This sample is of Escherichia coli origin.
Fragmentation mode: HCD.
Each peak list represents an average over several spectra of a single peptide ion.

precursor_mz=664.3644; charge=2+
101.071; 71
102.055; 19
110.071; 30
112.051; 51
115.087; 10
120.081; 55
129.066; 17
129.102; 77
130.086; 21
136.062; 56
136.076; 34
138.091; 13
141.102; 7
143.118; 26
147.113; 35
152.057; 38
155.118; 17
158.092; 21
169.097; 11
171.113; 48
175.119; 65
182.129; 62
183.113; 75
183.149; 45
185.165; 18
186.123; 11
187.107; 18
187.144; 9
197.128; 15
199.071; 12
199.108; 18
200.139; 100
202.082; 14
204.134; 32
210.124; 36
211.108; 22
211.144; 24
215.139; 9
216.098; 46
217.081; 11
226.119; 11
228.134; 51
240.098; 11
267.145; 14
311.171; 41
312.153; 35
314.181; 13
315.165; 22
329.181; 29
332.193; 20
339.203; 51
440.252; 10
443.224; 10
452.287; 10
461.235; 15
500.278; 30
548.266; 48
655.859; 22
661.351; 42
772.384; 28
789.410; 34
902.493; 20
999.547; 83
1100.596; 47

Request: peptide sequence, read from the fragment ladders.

Precursor m/z = 664.3644, charge = 2+, neutral mass = 1326.714 Da.

The y ladder begins at 19.018 (water plus a proton) and is read from the C-terminus:
y1 147.113: +128.095 = K
y2 204.134: +57.021 = G
y3 332.193: +128.059 = Q
y4 461.235: +129.042 = E
y5 548.266: +87.031 = S
y6 661.351: +113.085 = L/I
y7 789.410: +128.059 = Q
y8 902.493: +113.083 = L/I
y9 999.547: +97.054 = P
y10 1100.596: +101.049 = T
How far from the last y ion to MH+? 227.13 = perhaps A + R, or L/I + N, or Q + V (order unknown)

The b ladder begins at 1.007 (a proton) and is read from the N-terminus:
b2 228.134: +227.127 = perhaps A + R, or L/I + N, or Q + V (order unknown)
b3 329.181: +101.047 = T

These singly charged ions give only part of the sequence: [227.127]TPLQLSEQGK. L is written for L/I.

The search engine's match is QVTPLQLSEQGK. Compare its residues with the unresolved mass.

Gap 227.127 -> QV (227.127)
Calculated mass 1326.714 Da; observed 1326.714 Da.

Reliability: 99%
Fragment ions: 101.07 -> a(1)+ | 102.06 -> imm(E) | 129.10 -> y(1)-H2O+ | 130.09 -> y(1)-NH3+ | 147.11 -> y(1)+ | 171.11 -> int TP-CO | 183.15 -> int PL-CO | 186.12 -> y(2)-H2O+ | 187.11 -> y(2)-NH3+ | 199.07 -> int SE-H2O | 199.11 -> int TP | 200.14 -> a(2)+ | 204.13 -> y(2)+ | 210.12 -> b(2)-H2O+ | 211.11 -> b(2)-NH3+ | 211.14 -> int PL | 217.08 -> int SE | 228.13 -> b(2)+ | 311.17 -> b(3)-H2O+ | 312.15 -> b(3)-NH3+ | 314.18 -> y(3)-H2O+ | 315.17 -> y(3)-NH3+ | 329.18 -> b(3)+ | 332.19 -> y(3)+ | 339.20 -> int PLQ | 440.25 -> int TPLQ | 443.22 -> y(4)-H2O+ | 452.29 -> int PLQL | 461.24 -> y(4)+ | 500.28 -> y(9)++ | 548.27 -> y(5)+ | 661.35 -> y(6)+ | 772.38 -> y(7)-NH3+ | 789.41 -> y(7)+ | 902.49 -> y(8)+ | 999.55 -> y(9)+ | 1100.60 -> y(10)+